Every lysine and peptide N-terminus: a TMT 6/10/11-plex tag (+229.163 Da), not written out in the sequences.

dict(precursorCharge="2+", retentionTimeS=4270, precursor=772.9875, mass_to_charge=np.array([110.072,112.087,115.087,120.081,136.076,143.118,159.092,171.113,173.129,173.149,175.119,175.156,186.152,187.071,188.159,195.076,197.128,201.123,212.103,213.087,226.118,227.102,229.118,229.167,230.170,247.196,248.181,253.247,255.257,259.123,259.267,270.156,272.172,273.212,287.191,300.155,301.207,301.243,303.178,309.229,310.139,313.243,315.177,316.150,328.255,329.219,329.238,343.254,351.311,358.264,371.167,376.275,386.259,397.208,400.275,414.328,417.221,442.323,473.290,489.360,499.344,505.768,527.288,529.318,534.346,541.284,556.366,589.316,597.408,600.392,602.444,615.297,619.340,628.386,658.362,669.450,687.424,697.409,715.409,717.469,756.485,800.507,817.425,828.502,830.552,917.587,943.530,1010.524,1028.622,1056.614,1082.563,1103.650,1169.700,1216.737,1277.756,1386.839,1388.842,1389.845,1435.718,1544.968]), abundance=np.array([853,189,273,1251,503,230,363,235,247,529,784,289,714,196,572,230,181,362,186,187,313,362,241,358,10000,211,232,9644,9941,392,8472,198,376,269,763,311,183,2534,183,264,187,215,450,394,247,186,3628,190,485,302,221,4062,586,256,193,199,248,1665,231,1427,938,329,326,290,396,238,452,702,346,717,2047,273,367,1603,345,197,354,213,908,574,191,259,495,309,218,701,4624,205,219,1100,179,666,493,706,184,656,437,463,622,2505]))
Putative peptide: VLGESLDLIK
Est. probability: 0.99
Backbone bonds with an ion: 9 of 9; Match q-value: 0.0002; Protein match: glutathione transferase (KIW84_061882, A0A9D4W5S9); Location: 88-97; Species: Pisum sativum; Order taken from the database: none
Identified fragments: y1+ at 376.275 | y2+ at 489.360 | y3+ at 602.444 | y4+ at 717.469 | y5+ at 830.552 | y6+ at 917.587 | y8+ at 1103.650 | y9+ at 1216.737 | b1+ at 329.238 | b2+ at 442.323 | b3+ at 499.344 | b4+ at 628.386 | b6+ at 828.502 | b7+ at 943.530 | b8+ at 1056.614 | b9+ at 1169.700 | y1-H2O+ at 358.264 | y7-H2O+ at 1028.622 | b5-H2O+ at 697.409 | a1+ at 301.243 | a2+ at 414.328 | a4+ at 600.392 | a6+ at 800.507 | p+ at 1544.968 | LGE internal at 300.155 | SLD internal at 316.150 | intact tag at 230.170

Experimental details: Taxonomy: Lathyrus oleraceus subsp. oleraceus. Peptides were produced with trypsin as the protease. Spectra from Q Exactive.